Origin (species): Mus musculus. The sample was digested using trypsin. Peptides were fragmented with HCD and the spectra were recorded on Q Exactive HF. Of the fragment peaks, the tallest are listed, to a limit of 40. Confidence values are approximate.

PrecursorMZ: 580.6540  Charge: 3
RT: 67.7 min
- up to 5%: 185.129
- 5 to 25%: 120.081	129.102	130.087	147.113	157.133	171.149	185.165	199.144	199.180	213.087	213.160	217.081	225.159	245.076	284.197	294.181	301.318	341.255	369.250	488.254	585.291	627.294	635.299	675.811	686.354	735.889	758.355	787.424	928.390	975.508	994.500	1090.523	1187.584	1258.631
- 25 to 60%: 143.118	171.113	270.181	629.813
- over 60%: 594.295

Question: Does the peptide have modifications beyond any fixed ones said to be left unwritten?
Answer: No reportable modification.

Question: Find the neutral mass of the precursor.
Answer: The neutral mass is 1738.940 Da, from (m/z − 1.00728) × 3.

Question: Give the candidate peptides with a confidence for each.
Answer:
1) GLVVIAPDTSPRGCNIK (high)

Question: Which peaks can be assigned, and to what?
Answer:
129.102 → y1-H2O
130.087 → y1-NH3
143.118 → a2
147.113 → y1
157.133 → int. IA-CO
171.113 → b2
171.149 → int. VV-CO
185.129 → int. IA
185.165 → int. LV-CO
199.144 → int. VV
213.087 → int. PD
213.160 → int. LV
217.081 → int. DT
270.181 → b3
284.197 → int. VIA
341.255 → a4
369.250 → b4
488.254 → y9 2+
585.291 → y11-H2O 2+
594.295 → y11 2+
629.813 → y12 2+
686.354 → y13 2+
735.889 → y14 2+
787.424 → y7
975.508 → y9
1090.523 → y10
1187.584 → y11
1258.631 → y12

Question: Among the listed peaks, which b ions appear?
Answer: b2, b3 and b4.

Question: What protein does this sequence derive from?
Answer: S-formylglutathione hydrolase (Esd, Q9R0P3), residues 75 to 91.

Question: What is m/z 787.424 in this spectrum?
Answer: mz=787.424; ion=y7; description=the last 7 residues (PRGCNIK), charge 1+